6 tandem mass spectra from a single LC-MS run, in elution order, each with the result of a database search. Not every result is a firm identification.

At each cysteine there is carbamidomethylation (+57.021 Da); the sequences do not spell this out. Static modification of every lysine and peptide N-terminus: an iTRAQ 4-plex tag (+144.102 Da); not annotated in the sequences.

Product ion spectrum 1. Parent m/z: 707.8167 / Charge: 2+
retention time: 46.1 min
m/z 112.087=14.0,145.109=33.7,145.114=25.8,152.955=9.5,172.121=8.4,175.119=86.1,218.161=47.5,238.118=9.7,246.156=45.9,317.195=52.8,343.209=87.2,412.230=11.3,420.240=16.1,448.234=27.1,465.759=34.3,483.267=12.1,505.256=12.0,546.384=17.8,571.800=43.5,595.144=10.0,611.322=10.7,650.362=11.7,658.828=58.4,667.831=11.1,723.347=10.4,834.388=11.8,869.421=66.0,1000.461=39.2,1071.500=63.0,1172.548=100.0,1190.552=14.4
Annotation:
ion	m/z
y1	175.12
y3	343.21
b1	246.16
b2	317.20
b3	448.23
b4	505.26
b7	834.39
y4-H3PO4	412.23
y5-H3PO4	483.27
y6-H3PO4	611.32
y9-H3PO4	869.42
y10-H3PO4	1000.46
b10-H3PO4	1071.50
a1	218.16
a3	420.24
p-H3PO4++	658.83
R-NH3 immonium	112.09
tag ion	145.11
Best match: TAMGSNQAS(ph)PAR
Probability: 99%
Modified residues: phosphorylation on S9
Calculated monoisotopic mass: 1413.6194 Da
Share of listed intensity explained: 69%
Backbone bonds with an ion: 7 of 11
Species: Mus musculus

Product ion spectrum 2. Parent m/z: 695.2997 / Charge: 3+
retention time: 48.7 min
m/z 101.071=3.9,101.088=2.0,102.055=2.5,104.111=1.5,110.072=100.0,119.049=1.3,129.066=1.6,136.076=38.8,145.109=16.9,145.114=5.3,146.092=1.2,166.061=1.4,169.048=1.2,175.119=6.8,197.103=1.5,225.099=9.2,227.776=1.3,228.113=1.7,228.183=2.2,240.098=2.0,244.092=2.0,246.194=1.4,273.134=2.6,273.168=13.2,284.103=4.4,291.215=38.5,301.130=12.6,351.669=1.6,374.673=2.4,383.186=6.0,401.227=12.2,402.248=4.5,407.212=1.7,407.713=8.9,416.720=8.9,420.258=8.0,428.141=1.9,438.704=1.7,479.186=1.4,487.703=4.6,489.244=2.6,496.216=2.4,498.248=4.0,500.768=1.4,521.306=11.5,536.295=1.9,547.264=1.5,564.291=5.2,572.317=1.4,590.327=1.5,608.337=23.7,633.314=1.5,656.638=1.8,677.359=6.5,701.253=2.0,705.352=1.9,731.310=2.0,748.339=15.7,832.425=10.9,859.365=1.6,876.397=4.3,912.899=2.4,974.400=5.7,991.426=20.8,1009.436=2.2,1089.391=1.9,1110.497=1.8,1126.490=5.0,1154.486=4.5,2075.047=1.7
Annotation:
ion	m/z
y1	291.22
y2	420.26
y3	521.31
y4	608.34
y6	832.43
y6++	416.72
y7++	498.25
b1	273.17
b2	401.23
b3	564.29
b7	1089.39
y2-H2O	402.25
y4-H2O	590.33
y5-H2O	677.36
y6-H2O++	407.71
y7-H2O++	489.24
b3-NH3	547.26
b4-H3PO4	633.31
b5-H3PO4	748.34
b6-H3PO4	876.40
b7-H3PO4	991.43
b8-H3PO4	1154.49
a3	536.30
internal-HS-CO	197.10
internal-HS	225.10
internal-DQ	244.09
internal-YH-CO	273.13
internal-YH	301.13
Q immonium	101.07
E immonium	102.06
H immonium	110.07
Y immonium	136.08
tag ion	145.11
Best match: QQYS(ph)DQDYHSSTEK
Probability: 99%
Modified residues: phosphorylation on S4
Calculated monoisotopic mass: 2082.8775 Da
Share of listed intensity explained: 82%
Backbone bonds with an ion: 9 of 13
Species: Mus musculus

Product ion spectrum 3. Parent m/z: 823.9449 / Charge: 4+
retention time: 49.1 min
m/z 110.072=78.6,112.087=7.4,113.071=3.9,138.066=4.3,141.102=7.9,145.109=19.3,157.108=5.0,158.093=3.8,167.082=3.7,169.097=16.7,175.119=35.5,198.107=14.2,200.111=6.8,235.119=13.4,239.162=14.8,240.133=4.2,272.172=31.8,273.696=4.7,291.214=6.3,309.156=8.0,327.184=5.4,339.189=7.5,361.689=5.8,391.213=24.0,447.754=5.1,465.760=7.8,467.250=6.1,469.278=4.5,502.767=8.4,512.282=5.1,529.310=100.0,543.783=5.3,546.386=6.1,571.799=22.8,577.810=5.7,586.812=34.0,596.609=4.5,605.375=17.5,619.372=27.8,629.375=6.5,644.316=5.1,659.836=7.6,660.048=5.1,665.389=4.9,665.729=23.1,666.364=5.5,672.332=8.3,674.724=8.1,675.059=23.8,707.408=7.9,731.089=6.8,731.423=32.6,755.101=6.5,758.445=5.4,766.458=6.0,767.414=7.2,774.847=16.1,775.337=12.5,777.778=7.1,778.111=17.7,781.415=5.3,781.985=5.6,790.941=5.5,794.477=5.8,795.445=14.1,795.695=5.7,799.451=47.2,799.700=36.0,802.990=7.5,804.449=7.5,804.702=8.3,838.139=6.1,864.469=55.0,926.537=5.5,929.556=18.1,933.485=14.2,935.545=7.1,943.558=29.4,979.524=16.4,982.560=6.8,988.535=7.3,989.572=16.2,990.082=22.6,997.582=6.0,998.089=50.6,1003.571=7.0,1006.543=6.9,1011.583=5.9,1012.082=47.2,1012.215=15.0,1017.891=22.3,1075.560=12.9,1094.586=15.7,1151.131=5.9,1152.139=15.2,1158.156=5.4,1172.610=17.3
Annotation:
ion	m/z
y1	175.12
y5	529.31
y6	666.36
y7	767.41
y8	864.47
y25+++	933.49
b5++	327.18
b6	781.42
b6++	391.21
b7++	447.75
b9++	619.37
b15++	943.56
b15+++	629.38
b16++	1012.08
b16+++	675.06
b17+++	707.41
b18+++	731.09
y1-H2O	157.11
y1-NH3	158.09
y5-NH3	512.28
y9-H3PO4++	467.25
y10-H3PO4++	502.77
y11-H3PO4	1075.56
y12-H3PO4	1172.61
y12-H3PO4++	586.81
y19-H3PO4++	979.52
y21-H3PO4++	1151.13
b16-NH3++	1003.57
p-H3PO4++++	799.45
internal-PA-CO	141.10
internal-PA	169.10
internal-HP	235.12
internal-PAA	240.13
H immonium	110.07
R-NH3 immonium	112.09
tag ion	145.11
p-H3PO4++++ isotope	799.70
Best match: RGHSAQIAKPIRPGQHPAAS(ph)PTHPGTVR
Probability: 99%
Modified residues: phosphorylation on S20
Calculated monoisotopic mass: 3291.7458 Da
Share of listed intensity explained: 54%
Backbone bonds with an ion: 14 of 27
Species: Mus musculus

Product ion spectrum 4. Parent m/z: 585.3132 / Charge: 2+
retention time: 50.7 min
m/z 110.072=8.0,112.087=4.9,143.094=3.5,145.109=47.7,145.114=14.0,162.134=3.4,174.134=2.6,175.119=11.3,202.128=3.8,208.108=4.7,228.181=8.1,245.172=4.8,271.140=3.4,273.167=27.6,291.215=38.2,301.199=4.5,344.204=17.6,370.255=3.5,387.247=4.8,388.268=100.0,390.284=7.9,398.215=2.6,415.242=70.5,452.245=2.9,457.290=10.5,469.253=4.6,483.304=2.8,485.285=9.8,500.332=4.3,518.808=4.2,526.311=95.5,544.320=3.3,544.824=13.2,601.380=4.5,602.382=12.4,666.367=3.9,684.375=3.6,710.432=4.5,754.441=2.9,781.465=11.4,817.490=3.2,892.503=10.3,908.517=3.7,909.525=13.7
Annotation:
ion	m/z
y1	291.22
y2	388.27
b1	273.17
b2	344.20
b3	415.24
y2-H2O	370.26
y3-H3PO4	457.29
y4-H3PO4	544.32
b3-NH3	398.22
b6-H3PO4	684.38
a1	245.17
a3	387.25
tag ion	145.11
Best match: QAALSS(ph)PK
Probability: 80%
Competing matches: QAALS(ph)SPK (confidence 15%)
Localization is not certain.
Species: Mus musculus

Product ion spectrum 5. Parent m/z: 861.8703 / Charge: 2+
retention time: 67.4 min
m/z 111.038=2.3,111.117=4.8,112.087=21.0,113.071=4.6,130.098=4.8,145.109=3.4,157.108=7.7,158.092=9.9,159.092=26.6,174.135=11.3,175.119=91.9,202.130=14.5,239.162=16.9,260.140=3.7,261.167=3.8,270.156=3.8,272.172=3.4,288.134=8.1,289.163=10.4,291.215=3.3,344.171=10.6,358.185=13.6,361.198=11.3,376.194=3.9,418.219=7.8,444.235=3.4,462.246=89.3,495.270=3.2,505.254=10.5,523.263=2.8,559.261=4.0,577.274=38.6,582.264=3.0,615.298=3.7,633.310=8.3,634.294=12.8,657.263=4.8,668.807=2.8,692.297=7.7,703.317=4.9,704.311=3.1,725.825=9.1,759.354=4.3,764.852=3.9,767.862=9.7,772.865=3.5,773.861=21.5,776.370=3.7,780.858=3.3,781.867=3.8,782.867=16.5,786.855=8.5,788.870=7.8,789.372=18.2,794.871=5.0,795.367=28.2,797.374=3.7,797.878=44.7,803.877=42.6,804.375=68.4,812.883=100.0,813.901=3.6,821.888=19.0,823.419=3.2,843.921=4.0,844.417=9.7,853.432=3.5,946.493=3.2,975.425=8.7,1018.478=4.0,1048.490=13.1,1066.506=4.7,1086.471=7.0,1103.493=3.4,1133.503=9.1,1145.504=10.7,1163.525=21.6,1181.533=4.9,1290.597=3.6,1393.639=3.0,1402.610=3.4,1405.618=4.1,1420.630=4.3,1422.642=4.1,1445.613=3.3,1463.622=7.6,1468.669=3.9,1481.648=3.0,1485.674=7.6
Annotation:
ion	m/z
y1	175.12
y2	361.20
y3	462.25
y4	577.27
y5	692.30
y10++	634.29
b1	202.13
b2	289.16
y1-H2O	157.11
y1-NH3	158.09
y2-NH3	344.17
y3-H2O	444.24
y4-H2O	559.26
y8-NH3	975.43
y9-NH3	1103.49
y11-H3PO4++	668.81
b3-H3PO4	358.19
b4-H3PO4	505.25
b5-H3PO4	633.31
b9-H3PO4	1048.49
b10-H3PO4	1163.53
b10-H3PO4++	582.26
b12-H3PO4++	725.83
a1	174.14
a2	261.17
p-H3PO4++	812.88
internal-TW-CO	260.14
internal-TW	288.13
R-NH3 immonium	112.09
W immonium	159.09
tag ion	145.11
Best match: GSS(ph)FQSGRDDTWR
Probability: 95%
Modified residues: phosphorylation on S3
Calculated monoisotopic mass: 1721.7281 Da
Share of listed intensity explained: 53%
Backbone bonds with an ion: 8 of 12
Species: Mus musculus

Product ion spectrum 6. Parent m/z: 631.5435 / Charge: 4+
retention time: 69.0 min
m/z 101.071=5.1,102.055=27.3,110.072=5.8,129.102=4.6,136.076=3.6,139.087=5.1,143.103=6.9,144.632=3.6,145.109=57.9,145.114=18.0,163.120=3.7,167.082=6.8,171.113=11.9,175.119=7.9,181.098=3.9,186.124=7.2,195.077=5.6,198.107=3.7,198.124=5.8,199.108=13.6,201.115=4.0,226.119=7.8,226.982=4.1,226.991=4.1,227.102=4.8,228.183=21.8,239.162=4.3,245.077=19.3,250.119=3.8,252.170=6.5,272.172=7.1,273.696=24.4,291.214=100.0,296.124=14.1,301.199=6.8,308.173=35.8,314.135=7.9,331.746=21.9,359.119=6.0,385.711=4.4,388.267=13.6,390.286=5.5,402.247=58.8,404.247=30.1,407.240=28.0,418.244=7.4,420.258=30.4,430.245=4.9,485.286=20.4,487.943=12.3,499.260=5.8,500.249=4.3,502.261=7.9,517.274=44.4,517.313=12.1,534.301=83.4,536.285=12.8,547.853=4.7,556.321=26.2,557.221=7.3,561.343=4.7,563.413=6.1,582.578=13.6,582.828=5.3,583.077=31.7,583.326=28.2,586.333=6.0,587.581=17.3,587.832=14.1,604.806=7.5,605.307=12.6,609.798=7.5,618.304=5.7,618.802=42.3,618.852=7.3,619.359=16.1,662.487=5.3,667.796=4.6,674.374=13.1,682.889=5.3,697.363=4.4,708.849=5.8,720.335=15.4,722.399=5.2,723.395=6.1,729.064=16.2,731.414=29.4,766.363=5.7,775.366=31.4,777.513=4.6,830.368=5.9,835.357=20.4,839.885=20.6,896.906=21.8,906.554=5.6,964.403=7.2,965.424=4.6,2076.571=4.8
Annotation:
ion	m/z
y1	291.21
y2	420.26
y3	534.30
b1	308.17
b2	407.24
b3	536.29
b8++	667.80
y2-H2O	402.25
y3-NH3	517.27
y10-H2O++	722.40
b4-H3PO4	605.31
b5-H3PO4	720.34
b6-H3PO4	835.36
b7-H3PO4	964.40
b8-H3PO4++	618.80
b11-H3PO4++	775.37
b12-H3PO4++	839.89
b13-H3PO4++	896.91
internal-PT-CO	171.11
internal-PT-H2O	181.10
internal-PT	199.11
internal-DE	245.08
internal-PTD-H2O	296.12
internal-PTD	314.14
internal-DEN	359.12
internal-PTDEN	557.22
internal-KPTD	586.33
E immonium	102.06
Y immonium	136.08
tag ion	145.11
Best match: YVES(ph)DDEKPTDENVNEK
Probability: 99%
Modified residues: phosphorylation on S4
Calculated monoisotopic mass: 2522.1427 Da
Share of listed intensity explained: 54%
Backbone bonds with an ion: 7 of 16
Species: Mus musculus

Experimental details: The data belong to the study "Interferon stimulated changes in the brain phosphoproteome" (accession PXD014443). The sample is from Mus musculus. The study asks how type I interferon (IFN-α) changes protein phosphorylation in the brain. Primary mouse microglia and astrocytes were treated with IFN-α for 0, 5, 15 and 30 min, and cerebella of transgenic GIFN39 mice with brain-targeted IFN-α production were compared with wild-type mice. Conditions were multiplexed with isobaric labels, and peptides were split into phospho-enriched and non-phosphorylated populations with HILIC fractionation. Conditions of this sample: material: primary astrocytes; extract: singly phosphorylated peptides; fraction: 2. For digestion, trypsin was used. Instrument = Q Exactive.